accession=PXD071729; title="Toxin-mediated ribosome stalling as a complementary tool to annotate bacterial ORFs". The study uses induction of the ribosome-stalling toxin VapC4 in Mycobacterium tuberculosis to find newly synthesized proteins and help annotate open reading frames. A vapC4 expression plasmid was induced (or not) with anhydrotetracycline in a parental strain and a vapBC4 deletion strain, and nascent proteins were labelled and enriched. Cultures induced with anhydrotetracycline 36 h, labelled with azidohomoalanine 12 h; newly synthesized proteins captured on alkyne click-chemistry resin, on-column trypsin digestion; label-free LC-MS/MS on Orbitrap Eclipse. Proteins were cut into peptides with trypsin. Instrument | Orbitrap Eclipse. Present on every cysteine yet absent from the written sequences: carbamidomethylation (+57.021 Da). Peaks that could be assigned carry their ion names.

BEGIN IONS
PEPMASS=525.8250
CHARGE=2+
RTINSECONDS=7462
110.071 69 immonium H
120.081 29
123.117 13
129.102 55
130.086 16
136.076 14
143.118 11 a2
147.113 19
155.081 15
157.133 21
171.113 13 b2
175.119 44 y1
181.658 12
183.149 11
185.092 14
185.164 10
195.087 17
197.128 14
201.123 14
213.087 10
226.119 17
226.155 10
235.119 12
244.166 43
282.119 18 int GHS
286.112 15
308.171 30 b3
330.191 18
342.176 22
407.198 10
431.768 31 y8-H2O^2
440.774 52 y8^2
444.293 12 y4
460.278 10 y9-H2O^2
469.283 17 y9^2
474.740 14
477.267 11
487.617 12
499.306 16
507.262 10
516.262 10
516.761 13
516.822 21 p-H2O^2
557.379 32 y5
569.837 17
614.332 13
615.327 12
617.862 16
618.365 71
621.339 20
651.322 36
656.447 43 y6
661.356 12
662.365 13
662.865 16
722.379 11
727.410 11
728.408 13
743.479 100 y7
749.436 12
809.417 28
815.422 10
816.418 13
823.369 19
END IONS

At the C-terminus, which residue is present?
R, that is, arginine.

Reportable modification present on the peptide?
The answer is no.

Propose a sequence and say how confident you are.
LGHSVLAVVR (prob. 99%)

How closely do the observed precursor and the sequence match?
The theoretical m/z is 525.8246, which gives an error of +0.8 ppm.

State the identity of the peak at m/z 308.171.
At m/z 308.171 the ion is b3, which denotes the first 3 residues (LGH), charge 1+.